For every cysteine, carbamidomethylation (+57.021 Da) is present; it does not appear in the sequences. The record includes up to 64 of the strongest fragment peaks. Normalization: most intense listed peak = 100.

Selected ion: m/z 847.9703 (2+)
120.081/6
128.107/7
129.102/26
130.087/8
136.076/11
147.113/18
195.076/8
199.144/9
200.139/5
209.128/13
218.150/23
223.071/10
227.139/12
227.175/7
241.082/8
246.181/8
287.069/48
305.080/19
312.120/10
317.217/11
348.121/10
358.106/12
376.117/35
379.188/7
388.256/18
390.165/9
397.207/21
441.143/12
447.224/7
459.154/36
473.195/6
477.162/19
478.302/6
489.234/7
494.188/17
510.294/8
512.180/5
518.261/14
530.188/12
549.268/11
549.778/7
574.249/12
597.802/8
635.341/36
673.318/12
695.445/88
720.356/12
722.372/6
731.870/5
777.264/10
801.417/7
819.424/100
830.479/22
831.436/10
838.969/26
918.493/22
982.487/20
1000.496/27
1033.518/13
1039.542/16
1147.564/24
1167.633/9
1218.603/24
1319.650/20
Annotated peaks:
695.445 y7
1000.496 b9
129.102 y1-18
838.969 parent-18(2+)
218.150 y2
397.207 b4-18
982.487 b9-18
147.113 y1
388.256 y4
1039.542 y10
209.128 b2-18
227.139 b2
317.217 y3
1167.633 y11
199.144 a2
130.087 y1-17
597.802 b11(2+)
510.294 b5-18
128.107 a1
478.302 internal PPIAV
200.139 y2-18
Possible sequences:
1. [Acetyl]-IASTLKDNDPPIAVAK [85%]
2. another sequence or form [15%]
PTMs: acetylation on the N-terminus
Precursor mass error: +0.6 ppm
Intensity explained: 35%
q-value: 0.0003
Source protein: Protein disulfide-isomerase A4 (Pdia4, P08003)
Residues: 97-112
Protein's organism: Mus musculus

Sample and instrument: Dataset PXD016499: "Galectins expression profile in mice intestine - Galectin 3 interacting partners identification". The material is from Mus musculus. The protease used was trypsin. Ions fragmented via HCD.